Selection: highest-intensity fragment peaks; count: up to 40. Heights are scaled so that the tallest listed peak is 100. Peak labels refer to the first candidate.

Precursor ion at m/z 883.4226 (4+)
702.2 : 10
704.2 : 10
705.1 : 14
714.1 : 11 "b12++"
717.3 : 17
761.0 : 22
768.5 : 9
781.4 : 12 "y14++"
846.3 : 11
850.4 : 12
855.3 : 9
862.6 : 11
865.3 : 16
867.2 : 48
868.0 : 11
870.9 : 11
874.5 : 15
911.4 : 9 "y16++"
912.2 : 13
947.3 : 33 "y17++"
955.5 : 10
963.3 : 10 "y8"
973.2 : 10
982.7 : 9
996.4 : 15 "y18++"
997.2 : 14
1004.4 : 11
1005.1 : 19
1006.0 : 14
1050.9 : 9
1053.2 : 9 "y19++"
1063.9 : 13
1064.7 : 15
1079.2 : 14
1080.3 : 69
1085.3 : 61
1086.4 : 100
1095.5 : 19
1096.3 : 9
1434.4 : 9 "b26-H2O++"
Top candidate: DVMQNHLLQMLCLVAMEKPASTNSDDVRDEK, 0.90
Chemical formula: C146H244N42O51S4; Calculated monoisotopic mass: 3529.6673 Da; Share of listed intensity explained: 15%; Protein match: Glucose-6-phosphate 1-dehydrogenase (G6PD, P11413); Residues: 258-288; Observed mass: 3529.661 Da

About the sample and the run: The material is from Homo sapiens. Sample details: strain: HEK293T; material: Flag-immunopurified G6PD from cells; genotype: G6PD site-specific acetyl-lysine K408; extract: in-gel trypsin digest of G6PD band. The peptides come from proteins digested with trypsin. The instrument in this experiment was LTQ Orbitrap; ions were fragmented by CID. Fragment m/z values are accurate only to about 0.5.